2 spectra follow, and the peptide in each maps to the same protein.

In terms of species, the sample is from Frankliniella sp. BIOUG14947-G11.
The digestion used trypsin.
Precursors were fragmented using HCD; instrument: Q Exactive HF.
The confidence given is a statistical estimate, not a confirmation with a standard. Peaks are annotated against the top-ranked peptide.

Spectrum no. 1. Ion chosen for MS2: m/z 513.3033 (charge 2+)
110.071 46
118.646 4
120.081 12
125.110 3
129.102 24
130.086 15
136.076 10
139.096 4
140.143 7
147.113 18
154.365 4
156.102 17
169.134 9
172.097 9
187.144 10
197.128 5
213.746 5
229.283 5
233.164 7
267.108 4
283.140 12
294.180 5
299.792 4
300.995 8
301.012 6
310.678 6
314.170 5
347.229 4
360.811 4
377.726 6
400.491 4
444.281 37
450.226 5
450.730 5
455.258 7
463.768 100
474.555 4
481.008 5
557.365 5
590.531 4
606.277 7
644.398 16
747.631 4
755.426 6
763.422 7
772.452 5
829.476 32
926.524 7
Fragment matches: 463.768 [y8^2], 444.281 [y3], 829.476 [y7], 129.102 [y1-H2O], 147.113 [y1], 644.398 [y5], 130.086 [y1-NH3], 283.140 [PGQ internal], 169.134 [a2], 455.258 [y8-NH3^2], 926.524 [y8], 377.726 [y6-H2O^2], 755.426 [y6-NH3], 557.365 [y4], 197.128 [b2], 772.452 [y6], 347.229 [y2]
Ranking:
1. VPGQSLPK[+72.0211]K: 90%

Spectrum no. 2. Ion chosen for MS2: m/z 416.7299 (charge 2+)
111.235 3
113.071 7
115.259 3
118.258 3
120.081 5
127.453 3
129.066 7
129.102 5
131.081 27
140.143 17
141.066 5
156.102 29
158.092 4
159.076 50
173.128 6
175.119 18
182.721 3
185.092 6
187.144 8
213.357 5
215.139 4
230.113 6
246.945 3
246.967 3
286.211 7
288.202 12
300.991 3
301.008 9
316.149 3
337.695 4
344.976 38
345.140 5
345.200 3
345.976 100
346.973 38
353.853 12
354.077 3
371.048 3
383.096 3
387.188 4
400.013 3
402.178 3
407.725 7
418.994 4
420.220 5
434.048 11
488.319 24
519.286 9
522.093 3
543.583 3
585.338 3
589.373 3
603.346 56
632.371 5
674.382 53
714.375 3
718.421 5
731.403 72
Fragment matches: 731.403 [y6], 603.346 [y4], 674.382 [y5], 159.076 [b2], 131.081 [a2], 488.319 [y3], 175.119 [y1], 288.202 [y2], 407.725 [precursor-H2O^2], 129.066 [GA internal], 230.113 [b3], 345.140 [b4], 141.066 [b2-H2O], 387.188 [ADK[+72.0211] internal], 337.695 [y5^2], 158.092 [y1-NH3], 714.375 [y6-NH3], 585.338 [y4-H2O], 316.149 [DK[+72.0211] internal]
Ranking:
1. TGADK[+72.0211]LR: 90%

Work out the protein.
Staphylococcal nuclease domain-containing protein 1 (LOC113203370, A0A6J1RXX4, Frankliniella occidentalis).

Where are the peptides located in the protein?
TGADKLR (294-300), VPGQSLPKK (345-353).

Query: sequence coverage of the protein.
Sequence coverage is 2% (16 of 897 residues).